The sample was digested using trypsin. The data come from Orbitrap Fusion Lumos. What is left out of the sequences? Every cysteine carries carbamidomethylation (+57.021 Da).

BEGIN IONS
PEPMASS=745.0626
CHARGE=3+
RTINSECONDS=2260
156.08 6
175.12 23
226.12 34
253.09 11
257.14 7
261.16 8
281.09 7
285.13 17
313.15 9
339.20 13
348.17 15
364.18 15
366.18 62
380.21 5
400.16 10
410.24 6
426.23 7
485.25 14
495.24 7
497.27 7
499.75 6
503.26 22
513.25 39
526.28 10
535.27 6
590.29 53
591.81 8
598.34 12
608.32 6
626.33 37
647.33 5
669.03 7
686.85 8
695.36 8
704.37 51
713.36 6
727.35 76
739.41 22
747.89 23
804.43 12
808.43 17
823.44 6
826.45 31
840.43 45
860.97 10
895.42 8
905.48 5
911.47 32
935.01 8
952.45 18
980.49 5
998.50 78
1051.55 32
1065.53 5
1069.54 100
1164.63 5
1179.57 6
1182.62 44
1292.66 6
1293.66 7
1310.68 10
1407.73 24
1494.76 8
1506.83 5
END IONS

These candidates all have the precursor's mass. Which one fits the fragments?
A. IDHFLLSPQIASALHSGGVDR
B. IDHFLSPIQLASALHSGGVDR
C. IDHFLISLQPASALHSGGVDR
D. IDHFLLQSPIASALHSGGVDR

A, i.e. IDHFLLSPQIASALHSGGVDR.

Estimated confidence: 0.99
Assignments:
y1 175.12
internal PQ 226.12
internal DH 253.09
internal HF-CO 257.14
internal FL 261.16
internal HF 285.13
internal SPQ 313.15
internal PQI 339.20
b3-H2O 348.17
y7++ 364.18
b3 366.18
internal DHF 400.16
internal PQIA 410.24
internal LSPQ 426.23
y5-H2O 485.25
b4-H2O 495.24
internal PQIAS 497.27
y10++ 499.75
y5 503.26
b4 513.25
b9++ 526.28
y11++ 535.27
y6 590.29
y12++ 591.81
a5 598.34
b5-H2O 608.32
b5 626.33
y13-NH3++ 647.33
y19+++ 669.03
y14-H2O++ 695.36
y14++ 704.37
y7 727.35
b6 739.41
y15++ 747.89
y16++ 804.43
b7-H2O 808.43
b7 826.45
y8 840.43
y17++ 860.97
b8-H2O 905.48
y9 911.47
y10-H2O 980.49
y10 998.50
b9 1051.55
y11 1069.54
b10 1164.63
y12 1182.62
y13-H2O 1292.66
y13-NH3 1293.66
y13 1310.68
y14 1407.73
y15 1494.76
b14 1506.83
Another precursor seems to contribute: VVLNLGGYNLGSER (2+), giving y8 895.42, y9 952.45, y10 1065.53, y11 1179.57